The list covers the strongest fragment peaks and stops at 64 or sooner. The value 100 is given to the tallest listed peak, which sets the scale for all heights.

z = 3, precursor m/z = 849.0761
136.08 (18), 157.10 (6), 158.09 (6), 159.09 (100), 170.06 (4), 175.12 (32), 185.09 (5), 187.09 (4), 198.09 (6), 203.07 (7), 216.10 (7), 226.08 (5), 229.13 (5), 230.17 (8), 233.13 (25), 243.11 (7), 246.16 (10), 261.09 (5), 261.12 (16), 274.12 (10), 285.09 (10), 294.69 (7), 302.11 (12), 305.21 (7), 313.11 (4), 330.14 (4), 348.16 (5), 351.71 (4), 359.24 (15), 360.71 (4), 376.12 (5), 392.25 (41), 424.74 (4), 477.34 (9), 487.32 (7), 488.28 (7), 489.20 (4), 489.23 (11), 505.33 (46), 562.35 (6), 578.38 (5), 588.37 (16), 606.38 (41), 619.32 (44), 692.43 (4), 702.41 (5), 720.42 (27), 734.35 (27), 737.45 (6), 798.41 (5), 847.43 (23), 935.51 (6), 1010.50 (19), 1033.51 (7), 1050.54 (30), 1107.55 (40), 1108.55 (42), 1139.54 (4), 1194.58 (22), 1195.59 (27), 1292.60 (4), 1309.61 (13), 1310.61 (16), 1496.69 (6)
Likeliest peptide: [TMTpro]-SLTNQSDWDSPYLDMELAR
Reliability: confident, 99%
Alternatives: none found
Modifications: a TMTpro tag on the N-terminus
Calculated mass: 2544.2127 Da
Precursor error: -2.4 ppm
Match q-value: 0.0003
Species: Homo sapiens
Peak assignments: 136.08: immonium Y; 157.10: internal SP-CO; 158.09: y1-NH3; 159.09: immonium W; 175.12: y1; 185.09: internal SP; 198.09: internal TN-H2O; 203.07: internal SD; 216.10: internal TN; 229.13: y2-NH3; 233.13: internal PY-CO; 243.11: internal NQ; 246.16: y2; 261.09: internal ME; 261.12: internal PY; 274.12: internal DW-CO; 302.11: internal DW; 305.21: whole tag; 330.14: internal SPY-H2O; 348.16: internal SPY; 359.24: y3; 376.12: internal DME; 392.25: b1; 477.34: a2; 487.32: b2-H2O; 488.28: y4; 489.20: internal LDME; 489.23: internal PYLD; 505.33: b2; 578.38: a3; 588.37: b3-H2O; 606.38: b3; 619.32: y5; 692.43: a4; 702.41: b4-H2O; 720.42: b4; 734.35: y6; 847.43: y7; 935.51: b6; 1010.50: y8; 1033.51: b7-NH3; 1050.54: b7; 1107.55: y9; 1108.55: y9 isotope; 1194.58: y10; 1195.59: y10 isotope; 1309.61: y11; 1310.61: y11 isotope

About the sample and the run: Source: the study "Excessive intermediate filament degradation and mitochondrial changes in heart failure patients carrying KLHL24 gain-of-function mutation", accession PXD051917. Source species: Homo sapiens. The study asks how a gain-of-function mutation in the ubiquitin ligase adaptor KLHL24 causes heart failure. It compares patient-derived induced pluripotent stem cell cardiomyocytes carrying the mutation with gene-repaired isogenic controls by TMT proteomics, and patient left ventricle tissue with control tissue by label-free proteomics. Digested with trypsin. The instrument was Orbitrap Exploris 480, and the fragmentation method was HCD.